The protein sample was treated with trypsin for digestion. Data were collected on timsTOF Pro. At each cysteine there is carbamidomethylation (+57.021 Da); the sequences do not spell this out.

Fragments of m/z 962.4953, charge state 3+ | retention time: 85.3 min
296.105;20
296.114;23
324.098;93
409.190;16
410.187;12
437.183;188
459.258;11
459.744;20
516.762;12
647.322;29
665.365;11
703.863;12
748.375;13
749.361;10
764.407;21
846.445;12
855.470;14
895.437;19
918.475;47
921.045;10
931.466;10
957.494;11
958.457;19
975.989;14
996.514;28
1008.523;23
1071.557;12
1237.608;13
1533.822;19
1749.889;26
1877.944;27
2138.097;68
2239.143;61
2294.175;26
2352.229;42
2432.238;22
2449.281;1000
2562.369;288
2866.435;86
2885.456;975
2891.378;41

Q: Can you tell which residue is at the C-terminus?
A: R, arginine.

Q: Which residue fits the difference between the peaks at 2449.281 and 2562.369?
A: The observed gap, 113.088, agrees with the residue mass of leucine or isoleucine (L/I), 113.084.

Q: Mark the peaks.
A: 764.407 [y6], 918.475 [y8], 459.744 [y8^2], 516.762 [y9^2], 1533.822 [y13], 1749.889 [y15], 1877.944 [y16], 2138.097 [y18], 2239.143 [y19], 2352.229 [y20], 2449.281 [y21], 2562.369 [y22], 324.098 [b2], 437.183 [b3], 647.322 [b5], 748.375 [b6], 895.437 [b7], 1008.523 [b8], 1237.608 [b10], 975.989 [b16-NH3^2], 2432.238 [b21-H2O], 296.105 [a2], 409.190 [a3], 2885.456 [prec], 459.258 [int. PLTF]

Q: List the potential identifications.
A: {"CYLPLTFIQTDKPIYNPGQTVNFR": 0.99}

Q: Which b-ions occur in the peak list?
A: b2, b3, b5, b6, b7, b8 and b10.

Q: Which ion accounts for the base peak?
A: The peak at m/z 2449.281 is assigned to y21, which represents the last 21 residues (PLTFIQTDKPIYNPGQTVNFR), charge 1+.

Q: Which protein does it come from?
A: Alpha-2-macroglobulin-like (A0A8C1LE88, Cyprinus carpio), residues 144 to 167 (other genes whose proteins hold it: 12).